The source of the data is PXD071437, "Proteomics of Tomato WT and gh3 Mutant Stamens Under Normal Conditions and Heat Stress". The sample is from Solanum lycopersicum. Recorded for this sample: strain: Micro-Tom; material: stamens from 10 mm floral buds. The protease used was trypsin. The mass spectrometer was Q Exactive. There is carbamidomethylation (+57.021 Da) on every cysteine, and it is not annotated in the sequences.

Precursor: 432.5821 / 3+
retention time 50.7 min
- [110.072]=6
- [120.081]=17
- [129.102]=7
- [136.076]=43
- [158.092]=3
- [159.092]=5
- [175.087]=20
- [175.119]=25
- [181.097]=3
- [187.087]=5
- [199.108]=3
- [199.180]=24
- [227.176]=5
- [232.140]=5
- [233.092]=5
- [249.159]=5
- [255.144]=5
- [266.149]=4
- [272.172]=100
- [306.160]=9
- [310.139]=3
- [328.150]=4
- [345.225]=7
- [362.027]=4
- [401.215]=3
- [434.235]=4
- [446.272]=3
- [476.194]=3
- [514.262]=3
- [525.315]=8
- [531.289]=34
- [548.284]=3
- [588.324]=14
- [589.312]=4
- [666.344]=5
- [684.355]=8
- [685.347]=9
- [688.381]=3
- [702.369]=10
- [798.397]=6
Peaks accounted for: y1-NH3+ 158.092, y1+ 175.119, a2+ 199.180, b2+ 227.176, y2-NH3+ 255.144, y2+ 272.172, int(PTE-H2O) 310.139, int(PTE) 328.150, b8-H2O++ 446.272, int(PTELKD) 684.355
Candidates, best first:
1) LLNPTELKDPR	probable, 90%
PTMs: none | Chemical formula: C57H98N16O18 | Calculated mass: 1294.7245 Da | Precursor error: -0.0 ppm | Explained intensity: 41% | From protein: methionine--tRNA ligase (A0A3Q7I1F3) | Protein positions: 188-198